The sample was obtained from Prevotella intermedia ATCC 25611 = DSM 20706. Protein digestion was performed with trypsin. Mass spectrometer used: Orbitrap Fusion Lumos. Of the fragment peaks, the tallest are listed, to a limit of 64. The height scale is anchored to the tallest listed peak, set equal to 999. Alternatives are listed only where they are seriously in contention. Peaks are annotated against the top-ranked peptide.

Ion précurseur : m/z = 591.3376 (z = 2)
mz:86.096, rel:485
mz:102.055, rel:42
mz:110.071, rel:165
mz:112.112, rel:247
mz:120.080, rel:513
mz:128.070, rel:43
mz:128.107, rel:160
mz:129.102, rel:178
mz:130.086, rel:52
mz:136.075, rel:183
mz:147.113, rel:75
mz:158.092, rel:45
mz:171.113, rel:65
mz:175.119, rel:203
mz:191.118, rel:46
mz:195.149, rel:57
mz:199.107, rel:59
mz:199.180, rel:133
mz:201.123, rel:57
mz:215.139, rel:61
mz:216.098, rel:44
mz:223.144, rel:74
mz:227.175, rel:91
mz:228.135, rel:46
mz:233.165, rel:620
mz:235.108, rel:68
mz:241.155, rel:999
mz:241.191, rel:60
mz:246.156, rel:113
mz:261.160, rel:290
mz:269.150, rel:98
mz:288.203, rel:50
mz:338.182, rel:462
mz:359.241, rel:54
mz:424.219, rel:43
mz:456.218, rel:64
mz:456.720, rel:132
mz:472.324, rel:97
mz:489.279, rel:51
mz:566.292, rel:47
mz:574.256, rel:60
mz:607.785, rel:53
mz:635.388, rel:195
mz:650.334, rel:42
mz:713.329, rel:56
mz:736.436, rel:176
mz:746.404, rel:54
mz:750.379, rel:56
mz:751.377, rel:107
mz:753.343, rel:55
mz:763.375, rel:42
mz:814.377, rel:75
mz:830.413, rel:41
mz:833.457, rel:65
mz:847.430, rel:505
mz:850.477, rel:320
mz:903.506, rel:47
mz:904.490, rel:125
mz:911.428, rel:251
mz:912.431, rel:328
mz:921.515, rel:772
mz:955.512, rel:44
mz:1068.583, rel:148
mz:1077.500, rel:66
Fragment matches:
y1+: 175.119
y2+: 288.203
y3+: 359.241
y4+: 472.324
y5+: 635.388
y6+: 736.436
y7+: 850.477
y8+: 921.515
y9+: 1068.583
b2+: 261.160
y1-NH3+: 158.092
y7-NH3+: 833.457
y8-H2O+: 903.506
y8-NH3+: 904.490
a2+: 233.165
int NT: 216.098
L/I immonium: 86.096
F immonium: 120.080
Y immonium: 136.075
Candidate: LFANTYLALR
Estimated confidence: secure
Calculated mass: 1180.6604 Da; Backbone bonds with an ion: 9 of 9; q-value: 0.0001; Observed mass: 1180.661 Da